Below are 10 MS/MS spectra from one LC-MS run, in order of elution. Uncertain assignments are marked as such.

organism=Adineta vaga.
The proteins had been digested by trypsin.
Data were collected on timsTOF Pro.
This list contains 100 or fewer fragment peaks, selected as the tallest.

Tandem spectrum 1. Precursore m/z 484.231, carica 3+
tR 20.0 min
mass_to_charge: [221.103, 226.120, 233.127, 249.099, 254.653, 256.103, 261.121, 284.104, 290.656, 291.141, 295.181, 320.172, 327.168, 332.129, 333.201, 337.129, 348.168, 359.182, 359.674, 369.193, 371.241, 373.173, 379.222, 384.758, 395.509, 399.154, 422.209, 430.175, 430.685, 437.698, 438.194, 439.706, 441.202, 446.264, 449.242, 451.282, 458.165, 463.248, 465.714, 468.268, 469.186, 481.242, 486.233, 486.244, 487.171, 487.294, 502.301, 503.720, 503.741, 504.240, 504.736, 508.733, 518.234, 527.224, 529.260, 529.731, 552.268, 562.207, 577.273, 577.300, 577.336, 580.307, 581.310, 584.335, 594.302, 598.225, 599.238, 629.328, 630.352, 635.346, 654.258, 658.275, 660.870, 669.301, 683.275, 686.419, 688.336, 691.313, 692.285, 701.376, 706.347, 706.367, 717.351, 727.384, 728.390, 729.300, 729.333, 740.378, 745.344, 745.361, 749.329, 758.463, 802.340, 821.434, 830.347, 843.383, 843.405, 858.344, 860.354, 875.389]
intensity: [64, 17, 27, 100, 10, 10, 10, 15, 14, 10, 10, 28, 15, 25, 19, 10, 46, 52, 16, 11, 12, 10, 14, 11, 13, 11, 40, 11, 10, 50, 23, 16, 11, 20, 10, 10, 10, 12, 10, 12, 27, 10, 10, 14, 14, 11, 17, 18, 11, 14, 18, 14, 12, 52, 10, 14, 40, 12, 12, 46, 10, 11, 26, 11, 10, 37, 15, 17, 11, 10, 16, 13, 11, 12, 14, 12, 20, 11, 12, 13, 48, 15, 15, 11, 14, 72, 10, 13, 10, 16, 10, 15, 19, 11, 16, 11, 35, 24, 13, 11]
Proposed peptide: (-18.01)-EHVPYHEMAEVK - low, 55%; alternatively anything else - low, 45%
Peak assignments:
249.099	b2
221.103	a2
527.224	int(PYHE)
437.698	b7²⁺
706.347	y6
348.168	b3
577.300	y5
422.209	y7²⁺
552.268	y9²⁺
843.405	y7
320.172	a3
469.186	int(HEMA)
332.129	int(EMA)
446.264	y4
688.336	y6-H2O
717.351	a6
529.731	b9-H2O²⁺
430.175	int(YHE)
503.741	y8²⁺
745.344	b6
373.173	b6²⁺

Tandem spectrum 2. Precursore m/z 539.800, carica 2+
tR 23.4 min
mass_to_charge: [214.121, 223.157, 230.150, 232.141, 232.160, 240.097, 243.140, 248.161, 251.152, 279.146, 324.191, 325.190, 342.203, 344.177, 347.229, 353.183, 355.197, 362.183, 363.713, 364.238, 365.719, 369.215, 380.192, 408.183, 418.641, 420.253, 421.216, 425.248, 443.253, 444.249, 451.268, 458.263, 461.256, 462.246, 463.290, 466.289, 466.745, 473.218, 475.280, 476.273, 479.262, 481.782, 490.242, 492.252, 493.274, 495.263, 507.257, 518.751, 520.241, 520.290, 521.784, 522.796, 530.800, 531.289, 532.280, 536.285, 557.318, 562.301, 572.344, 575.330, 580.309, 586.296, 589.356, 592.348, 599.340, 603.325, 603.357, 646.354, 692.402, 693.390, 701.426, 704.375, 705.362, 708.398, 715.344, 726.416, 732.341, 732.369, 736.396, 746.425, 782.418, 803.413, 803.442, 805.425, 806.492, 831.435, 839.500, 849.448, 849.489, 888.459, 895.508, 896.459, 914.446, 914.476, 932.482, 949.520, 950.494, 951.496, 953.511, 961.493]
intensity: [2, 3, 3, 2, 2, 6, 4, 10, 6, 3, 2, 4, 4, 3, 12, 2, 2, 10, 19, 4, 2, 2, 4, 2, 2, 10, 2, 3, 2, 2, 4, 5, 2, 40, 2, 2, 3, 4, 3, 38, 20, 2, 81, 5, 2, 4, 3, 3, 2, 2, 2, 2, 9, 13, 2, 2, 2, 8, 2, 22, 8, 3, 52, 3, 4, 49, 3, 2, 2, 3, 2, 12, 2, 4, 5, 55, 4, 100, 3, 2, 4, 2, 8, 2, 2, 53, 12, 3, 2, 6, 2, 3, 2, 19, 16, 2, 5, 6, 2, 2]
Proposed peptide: (-18.01)-EQIHIEVTK - low, 60%; alternatively anything else - low, 40%
Peak assignments:
732.369	b6
490.242	b4
726.416	y6
831.435	b7
589.356	y5
603.325	b5
462.246	a4
476.273	y4
575.330	a5
479.262	int(HIEV)
914.476	b8-H2O
363.713	y6²⁺
932.482	b8
531.289	precursor-NH3²⁺
704.375	a6
347.229	y3
839.500	y7
420.253	y7²⁺
362.183	int(HIE-H2O)
248.161	y2
803.442	a7
240.097	b2
251.152	int(IH)
458.263	y4-H2O
715.344	b6-NH3
708.398	y6-H2O
380.192	int(HIE)
473.218	b4-NH3
364.238	int(IHI)
325.190	a3
342.203	int(IEV)
475.280	y8-H2O²⁺
230.150	y2-H2O
586.296	b5-NH3
466.745	b8²⁺
223.157	int(IH-CO)
353.183	b3
443.253	int(IEVT)
324.191	int(IEV-H2O)
355.197	y6-NH3²⁺

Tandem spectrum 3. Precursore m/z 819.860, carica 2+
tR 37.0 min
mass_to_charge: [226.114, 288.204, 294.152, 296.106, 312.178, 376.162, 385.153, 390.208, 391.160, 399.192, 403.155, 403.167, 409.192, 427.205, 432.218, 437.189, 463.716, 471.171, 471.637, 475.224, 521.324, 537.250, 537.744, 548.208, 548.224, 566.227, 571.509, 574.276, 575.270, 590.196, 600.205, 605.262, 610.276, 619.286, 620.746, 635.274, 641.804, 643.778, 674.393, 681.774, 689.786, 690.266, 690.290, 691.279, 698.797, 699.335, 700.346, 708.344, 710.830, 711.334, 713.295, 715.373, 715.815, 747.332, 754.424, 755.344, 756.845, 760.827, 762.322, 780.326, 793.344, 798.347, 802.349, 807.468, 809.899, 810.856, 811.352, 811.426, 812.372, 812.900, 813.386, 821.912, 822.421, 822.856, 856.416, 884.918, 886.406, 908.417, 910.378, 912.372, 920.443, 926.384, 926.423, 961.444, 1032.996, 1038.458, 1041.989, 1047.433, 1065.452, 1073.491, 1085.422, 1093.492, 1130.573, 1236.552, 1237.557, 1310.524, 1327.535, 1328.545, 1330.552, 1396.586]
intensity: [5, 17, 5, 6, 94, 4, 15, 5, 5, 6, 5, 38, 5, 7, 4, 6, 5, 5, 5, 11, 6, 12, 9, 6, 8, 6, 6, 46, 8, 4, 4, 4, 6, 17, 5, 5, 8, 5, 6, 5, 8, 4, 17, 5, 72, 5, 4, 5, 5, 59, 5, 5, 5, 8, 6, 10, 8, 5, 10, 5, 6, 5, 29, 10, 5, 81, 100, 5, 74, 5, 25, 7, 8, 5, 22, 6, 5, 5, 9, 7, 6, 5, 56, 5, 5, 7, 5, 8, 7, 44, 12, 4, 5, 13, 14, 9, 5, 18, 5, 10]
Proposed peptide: no confident match

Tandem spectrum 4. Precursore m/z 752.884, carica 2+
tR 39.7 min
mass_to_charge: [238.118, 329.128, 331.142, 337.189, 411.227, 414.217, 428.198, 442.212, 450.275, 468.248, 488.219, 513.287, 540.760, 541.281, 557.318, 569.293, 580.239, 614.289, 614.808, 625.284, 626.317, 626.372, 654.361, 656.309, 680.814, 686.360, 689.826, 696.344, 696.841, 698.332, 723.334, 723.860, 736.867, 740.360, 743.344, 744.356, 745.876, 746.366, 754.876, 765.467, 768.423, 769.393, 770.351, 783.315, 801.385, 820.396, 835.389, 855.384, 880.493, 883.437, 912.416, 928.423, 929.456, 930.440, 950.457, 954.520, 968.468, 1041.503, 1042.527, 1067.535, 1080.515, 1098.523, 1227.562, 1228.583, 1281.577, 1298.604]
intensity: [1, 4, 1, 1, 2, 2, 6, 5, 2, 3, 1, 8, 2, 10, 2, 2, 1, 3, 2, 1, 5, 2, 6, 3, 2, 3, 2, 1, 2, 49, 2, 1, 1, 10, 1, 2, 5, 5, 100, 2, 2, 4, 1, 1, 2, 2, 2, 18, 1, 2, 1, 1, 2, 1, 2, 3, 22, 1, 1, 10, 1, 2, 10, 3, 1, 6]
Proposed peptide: IYWIQDEPERR - fairly high, 90%
Residues whose order the peaks leave open: P8-R11
Peak assignments:
686.360	y5
557.318	y4
801.385	y6
929.456	y7
614.808	y9²⁺
696.841	y10²⁺ M+1
912.416	y7-NH3
696.344	y10²⁺
1042.527	y8
930.440	b7-H2O

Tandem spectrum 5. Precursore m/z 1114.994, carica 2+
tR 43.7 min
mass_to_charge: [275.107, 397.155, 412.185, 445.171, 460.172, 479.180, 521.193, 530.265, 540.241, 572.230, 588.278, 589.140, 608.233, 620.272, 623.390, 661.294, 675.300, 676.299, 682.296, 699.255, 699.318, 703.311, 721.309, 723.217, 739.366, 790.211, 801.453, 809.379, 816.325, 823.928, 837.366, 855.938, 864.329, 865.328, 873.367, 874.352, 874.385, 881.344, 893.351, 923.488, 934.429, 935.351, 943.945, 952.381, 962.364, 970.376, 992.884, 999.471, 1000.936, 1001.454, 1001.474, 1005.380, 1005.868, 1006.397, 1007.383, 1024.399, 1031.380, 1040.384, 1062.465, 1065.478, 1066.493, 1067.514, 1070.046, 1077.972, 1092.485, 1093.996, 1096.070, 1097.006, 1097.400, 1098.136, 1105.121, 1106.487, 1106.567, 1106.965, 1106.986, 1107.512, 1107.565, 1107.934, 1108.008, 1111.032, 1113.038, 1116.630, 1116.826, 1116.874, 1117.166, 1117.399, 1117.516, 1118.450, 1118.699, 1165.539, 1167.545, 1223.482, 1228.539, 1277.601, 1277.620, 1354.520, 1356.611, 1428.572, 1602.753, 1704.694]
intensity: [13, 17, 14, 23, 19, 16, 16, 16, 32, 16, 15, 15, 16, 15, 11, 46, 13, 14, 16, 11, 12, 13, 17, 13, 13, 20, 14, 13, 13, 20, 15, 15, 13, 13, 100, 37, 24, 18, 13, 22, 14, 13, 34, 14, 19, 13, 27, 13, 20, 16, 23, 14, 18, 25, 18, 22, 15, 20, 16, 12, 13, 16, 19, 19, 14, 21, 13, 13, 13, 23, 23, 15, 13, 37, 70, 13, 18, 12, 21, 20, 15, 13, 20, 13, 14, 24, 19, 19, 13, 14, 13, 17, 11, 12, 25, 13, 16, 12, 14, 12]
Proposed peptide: none found

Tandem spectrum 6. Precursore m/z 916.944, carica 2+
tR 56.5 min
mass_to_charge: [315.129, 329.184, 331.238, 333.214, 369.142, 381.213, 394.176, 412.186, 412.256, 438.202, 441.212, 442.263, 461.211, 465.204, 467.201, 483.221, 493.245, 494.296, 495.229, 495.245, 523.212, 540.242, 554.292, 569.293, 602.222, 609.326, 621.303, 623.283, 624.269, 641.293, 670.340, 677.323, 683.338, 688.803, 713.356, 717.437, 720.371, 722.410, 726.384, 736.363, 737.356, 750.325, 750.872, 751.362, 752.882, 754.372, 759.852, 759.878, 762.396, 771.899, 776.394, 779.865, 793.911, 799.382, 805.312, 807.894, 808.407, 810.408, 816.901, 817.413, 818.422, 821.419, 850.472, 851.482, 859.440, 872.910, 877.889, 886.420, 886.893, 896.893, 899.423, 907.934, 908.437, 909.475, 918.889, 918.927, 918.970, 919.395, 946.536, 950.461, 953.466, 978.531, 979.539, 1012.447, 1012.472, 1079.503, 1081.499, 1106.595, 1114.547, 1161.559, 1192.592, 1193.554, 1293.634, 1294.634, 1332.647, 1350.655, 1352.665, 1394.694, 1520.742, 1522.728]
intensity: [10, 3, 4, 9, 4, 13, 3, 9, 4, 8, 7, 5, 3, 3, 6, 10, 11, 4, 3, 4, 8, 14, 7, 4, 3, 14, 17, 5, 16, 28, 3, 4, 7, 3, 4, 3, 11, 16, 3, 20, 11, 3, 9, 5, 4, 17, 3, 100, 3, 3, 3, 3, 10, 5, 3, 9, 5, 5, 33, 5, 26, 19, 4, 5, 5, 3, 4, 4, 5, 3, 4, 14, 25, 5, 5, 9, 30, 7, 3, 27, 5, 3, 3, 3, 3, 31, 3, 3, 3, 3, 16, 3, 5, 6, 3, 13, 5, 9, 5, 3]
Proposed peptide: not identified

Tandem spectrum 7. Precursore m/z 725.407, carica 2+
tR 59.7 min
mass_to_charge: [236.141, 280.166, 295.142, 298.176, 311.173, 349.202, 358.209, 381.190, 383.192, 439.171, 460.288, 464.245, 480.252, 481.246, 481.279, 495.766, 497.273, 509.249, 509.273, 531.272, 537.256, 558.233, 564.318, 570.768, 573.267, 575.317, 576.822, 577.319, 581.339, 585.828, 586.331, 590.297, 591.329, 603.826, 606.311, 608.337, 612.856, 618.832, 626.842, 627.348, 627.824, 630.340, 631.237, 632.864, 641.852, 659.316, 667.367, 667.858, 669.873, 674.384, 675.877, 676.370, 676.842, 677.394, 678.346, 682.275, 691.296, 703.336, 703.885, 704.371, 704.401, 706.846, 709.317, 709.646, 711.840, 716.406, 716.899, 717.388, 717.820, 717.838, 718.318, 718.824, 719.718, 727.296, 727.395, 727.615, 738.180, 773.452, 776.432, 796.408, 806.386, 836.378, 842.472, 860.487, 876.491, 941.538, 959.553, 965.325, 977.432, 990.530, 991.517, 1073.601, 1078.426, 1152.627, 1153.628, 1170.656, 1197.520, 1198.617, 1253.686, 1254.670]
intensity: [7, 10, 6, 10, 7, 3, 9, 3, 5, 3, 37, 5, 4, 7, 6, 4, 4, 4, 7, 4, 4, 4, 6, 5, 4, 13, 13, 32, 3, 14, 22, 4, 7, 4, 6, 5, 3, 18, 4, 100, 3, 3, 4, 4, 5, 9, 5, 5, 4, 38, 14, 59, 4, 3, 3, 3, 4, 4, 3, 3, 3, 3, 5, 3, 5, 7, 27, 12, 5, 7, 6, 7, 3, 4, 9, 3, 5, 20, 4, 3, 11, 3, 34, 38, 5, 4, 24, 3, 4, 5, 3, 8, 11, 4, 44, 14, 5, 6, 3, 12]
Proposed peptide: not identified

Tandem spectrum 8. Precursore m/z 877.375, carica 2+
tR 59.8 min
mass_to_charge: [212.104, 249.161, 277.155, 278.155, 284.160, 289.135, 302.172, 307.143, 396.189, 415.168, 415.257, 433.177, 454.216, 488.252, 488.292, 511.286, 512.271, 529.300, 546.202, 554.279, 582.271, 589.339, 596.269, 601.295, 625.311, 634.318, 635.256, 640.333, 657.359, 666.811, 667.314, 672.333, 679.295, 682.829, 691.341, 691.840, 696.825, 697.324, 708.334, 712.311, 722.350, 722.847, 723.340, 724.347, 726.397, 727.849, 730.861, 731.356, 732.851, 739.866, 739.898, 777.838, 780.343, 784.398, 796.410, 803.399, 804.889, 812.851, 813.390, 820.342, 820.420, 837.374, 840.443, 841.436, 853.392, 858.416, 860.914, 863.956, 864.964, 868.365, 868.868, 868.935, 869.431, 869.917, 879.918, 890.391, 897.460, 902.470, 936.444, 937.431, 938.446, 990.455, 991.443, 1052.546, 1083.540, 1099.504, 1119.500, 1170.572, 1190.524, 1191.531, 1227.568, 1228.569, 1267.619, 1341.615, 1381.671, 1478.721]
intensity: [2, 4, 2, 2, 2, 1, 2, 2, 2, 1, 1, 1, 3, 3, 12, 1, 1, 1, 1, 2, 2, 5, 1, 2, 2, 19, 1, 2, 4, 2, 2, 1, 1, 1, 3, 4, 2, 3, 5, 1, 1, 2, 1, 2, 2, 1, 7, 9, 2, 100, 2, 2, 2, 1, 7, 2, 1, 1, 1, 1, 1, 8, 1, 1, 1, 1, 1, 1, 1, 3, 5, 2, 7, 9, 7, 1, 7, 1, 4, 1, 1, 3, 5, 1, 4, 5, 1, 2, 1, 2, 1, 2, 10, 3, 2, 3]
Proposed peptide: EAMTMAEHEGNVFC(+57.02)K - fairly high, 90%
Residues whose order the peaks leave open: A2-T4, N11-V12, C14-K15
Peak assignments:
868.868	precursor-NH3²⁺
990.455	y8
868.365	precursor-H2O²⁺
454.216	y3
724.347	y6
667.314	y5
1191.531	y10 M+1
307.143	y2
1190.524	y10
289.135	y2-H2O
853.392	y7
433.177	b4
415.168	b4-H2O
635.256	b6
812.851	y14²⁺
1119.500	y9
546.202	b5-H2O

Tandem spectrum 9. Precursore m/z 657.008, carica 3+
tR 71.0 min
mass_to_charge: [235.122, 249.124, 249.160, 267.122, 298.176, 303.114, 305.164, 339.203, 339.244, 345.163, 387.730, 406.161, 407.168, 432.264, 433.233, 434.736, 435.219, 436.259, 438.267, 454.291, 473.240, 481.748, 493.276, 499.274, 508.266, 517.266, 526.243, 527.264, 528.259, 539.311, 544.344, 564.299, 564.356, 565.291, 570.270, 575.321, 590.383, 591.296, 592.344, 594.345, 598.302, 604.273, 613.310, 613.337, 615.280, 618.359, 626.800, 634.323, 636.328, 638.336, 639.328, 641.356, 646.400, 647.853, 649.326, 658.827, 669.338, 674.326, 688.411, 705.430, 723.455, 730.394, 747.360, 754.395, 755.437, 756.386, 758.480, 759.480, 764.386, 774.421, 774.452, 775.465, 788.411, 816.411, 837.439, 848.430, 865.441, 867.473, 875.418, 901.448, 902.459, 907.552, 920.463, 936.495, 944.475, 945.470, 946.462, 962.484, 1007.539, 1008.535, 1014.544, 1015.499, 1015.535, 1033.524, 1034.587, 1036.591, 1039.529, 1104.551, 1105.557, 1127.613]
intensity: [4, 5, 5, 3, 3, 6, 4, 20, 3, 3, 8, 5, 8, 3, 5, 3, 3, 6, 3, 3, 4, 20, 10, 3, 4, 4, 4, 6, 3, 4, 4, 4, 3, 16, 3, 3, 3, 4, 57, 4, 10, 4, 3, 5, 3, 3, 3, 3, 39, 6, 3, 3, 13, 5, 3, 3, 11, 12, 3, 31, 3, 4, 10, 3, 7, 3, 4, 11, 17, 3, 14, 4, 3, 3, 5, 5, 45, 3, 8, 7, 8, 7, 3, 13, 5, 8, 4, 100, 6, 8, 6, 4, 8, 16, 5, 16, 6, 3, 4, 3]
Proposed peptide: PIQPGVIC(+57.02)AAPTQAGWFR - high, 99%
Residues whose order the peaks leave open: P1-Q3, W16-R18
Peak assignments:
962.484	y8
592.344	b6
865.441	y7
636.328	y5
705.430	b7
481.748	y8²⁺
339.203	b3
764.386	y6
1033.524	y9
565.291	y4
936.495	b9
747.360	y6-NH3
598.302	int(PGVIC(+57.02)A)
493.276	b5
945.470	y8-NH3
436.259	b4
527.264	int(PGVIC(+57.02))
1007.539	b10
303.114	int(C(+57.02)AA)
848.430	b8-NH3
944.475	y8-H2O
305.164	y2-NH3
1015.499	y9-H2O
517.266	y9²⁺
508.266	y3
473.240	y8-NH3²⁺
1104.551	y10
575.321	b6-NH3
688.411	b7-NH3

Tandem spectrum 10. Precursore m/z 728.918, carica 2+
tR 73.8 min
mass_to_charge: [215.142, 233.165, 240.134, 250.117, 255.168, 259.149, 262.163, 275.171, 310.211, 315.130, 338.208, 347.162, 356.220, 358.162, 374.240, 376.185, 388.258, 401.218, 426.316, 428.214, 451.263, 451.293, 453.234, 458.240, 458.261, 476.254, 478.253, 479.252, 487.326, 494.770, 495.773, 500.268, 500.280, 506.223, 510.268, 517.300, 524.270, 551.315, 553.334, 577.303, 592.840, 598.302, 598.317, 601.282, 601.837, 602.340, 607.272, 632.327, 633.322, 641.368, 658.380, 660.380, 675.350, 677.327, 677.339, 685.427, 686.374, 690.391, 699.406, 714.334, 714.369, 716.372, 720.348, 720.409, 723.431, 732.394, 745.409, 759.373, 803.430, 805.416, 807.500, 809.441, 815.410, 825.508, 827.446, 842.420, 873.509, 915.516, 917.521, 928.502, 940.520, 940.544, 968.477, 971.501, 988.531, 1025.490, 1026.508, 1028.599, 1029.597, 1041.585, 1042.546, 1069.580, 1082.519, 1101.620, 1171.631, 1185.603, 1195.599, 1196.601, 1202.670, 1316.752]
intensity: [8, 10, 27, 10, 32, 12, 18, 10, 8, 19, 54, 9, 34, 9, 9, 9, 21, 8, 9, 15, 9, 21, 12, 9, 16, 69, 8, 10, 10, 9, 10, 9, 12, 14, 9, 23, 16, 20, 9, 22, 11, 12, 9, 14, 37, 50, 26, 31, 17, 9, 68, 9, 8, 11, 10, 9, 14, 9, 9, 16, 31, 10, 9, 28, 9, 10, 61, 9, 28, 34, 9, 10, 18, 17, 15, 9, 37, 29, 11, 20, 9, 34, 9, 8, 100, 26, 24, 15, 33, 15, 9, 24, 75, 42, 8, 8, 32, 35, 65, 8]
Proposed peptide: AENLLLDAELNIK as its M+1 isotope - low, 55%; alternatively anything else - low, 45%
Peak assignments:
1029.597	y9 M+1
915.516	y8
315.130	b3
458.261	y8²⁺
524.270	b5-NH3
1028.599	y9
428.214	b4
487.326	y4
374.240	y3